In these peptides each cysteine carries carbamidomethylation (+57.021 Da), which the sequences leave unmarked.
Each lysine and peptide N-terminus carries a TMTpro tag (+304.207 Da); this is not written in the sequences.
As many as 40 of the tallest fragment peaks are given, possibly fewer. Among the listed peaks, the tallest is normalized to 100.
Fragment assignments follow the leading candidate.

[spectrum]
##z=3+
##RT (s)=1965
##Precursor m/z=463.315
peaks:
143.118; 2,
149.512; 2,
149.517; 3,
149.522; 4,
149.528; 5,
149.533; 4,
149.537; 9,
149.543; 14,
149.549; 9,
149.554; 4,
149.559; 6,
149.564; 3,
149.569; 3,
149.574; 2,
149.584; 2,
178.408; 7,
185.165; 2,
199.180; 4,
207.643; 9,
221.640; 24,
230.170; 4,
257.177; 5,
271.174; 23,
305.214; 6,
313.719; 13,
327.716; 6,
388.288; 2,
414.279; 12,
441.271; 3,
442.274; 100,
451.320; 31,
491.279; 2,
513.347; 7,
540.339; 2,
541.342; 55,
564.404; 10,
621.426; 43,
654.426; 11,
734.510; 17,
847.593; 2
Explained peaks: y1 +K (451.320); y2 +L (564.404); y3 +G (621.426); y4 +I (734.510); y5 +I (847.593); b1 +H (442.274); b1(2+) (221.640); b2 +V (541.342); b2(2+) (271.174); b3 +I (654.426); b3(2+) (327.716); a1 (414.279); a2 (513.347); tag ion (305.214)
Peptide call: HVIIGLK
Posterior probability: 99%
Chemical formula: C53[13C]14H116N12[15N]4O14; Bonds covered: 6 of 6; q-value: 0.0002; Specificity: one end was not made by the enzyme; Residues whose order the peaks leave open: none

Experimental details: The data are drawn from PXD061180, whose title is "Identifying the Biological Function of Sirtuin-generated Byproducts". Sample origin: Homo sapiens. Sample conditions: strain: HCT116; material: cell lysate; extract: soluble fraction after 48-58 °C heat gradient; multiplexed treatments: water control, O-acetyl-ADP-ribose, ADP-ribose, nicotinamide, NAD, AMP (1 mM each). Proteins were subjected to digestion with trypsin. Precursors were fragmented using HCD; instrument: Orbitrap Fusion Lumos.